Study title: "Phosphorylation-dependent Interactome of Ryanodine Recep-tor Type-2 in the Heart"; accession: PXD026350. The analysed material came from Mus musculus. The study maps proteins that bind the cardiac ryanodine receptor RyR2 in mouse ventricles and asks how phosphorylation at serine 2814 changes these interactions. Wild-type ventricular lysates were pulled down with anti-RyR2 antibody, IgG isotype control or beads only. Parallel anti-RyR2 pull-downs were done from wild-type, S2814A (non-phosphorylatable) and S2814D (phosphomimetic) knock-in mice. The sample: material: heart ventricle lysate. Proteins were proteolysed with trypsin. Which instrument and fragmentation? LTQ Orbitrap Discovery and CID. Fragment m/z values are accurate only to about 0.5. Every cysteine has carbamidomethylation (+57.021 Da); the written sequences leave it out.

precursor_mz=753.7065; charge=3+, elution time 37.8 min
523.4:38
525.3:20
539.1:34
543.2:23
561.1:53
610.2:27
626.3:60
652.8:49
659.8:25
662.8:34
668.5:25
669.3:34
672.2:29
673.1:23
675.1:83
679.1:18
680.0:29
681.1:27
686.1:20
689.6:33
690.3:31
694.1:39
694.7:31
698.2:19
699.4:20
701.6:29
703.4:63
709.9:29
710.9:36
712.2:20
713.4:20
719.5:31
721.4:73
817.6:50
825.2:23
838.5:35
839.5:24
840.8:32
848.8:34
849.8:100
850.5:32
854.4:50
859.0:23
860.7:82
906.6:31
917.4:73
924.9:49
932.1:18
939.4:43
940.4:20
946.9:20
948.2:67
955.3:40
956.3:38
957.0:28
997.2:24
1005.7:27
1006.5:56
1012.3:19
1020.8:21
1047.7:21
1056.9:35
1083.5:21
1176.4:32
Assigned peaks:
539.1	y5
543.2	b5-H2O
561.1	b5
626.3	y6
652.8	b11^2+
672.2	b6-H2O or y12^2+
703.4	b12^2+
721.4	y13^2+
817.6	b14^2+
849.8	y15^2+
854.4	y8
906.6	y16^2+
917.4	b8
924.9	b17^2+
955.3	y9
957.0	y17^2+
1006.5	b18^2+
1020.8	y18^2+
1056.9	b19^2+ or y19^2+
1083.5	y10
Proposed sequence: FAQTLEKVCVQTVESGAM(+31.99)TK
Reliability: 0.90
Modifications: dioxidation on M18 | Formula: C95H159N25O34S2 | Precursor mass error: +2.4 ppm | Share of listed intensity explained: 41% | Bonds covered: 13 of 19 | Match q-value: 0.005 | Taxon: Mus musculus | Measured neutral mass: 2258.098 Da | Stretches of unproven order: F1-A2, E6-K7, C9-V10, V13-E14, G16-A17, T19-K20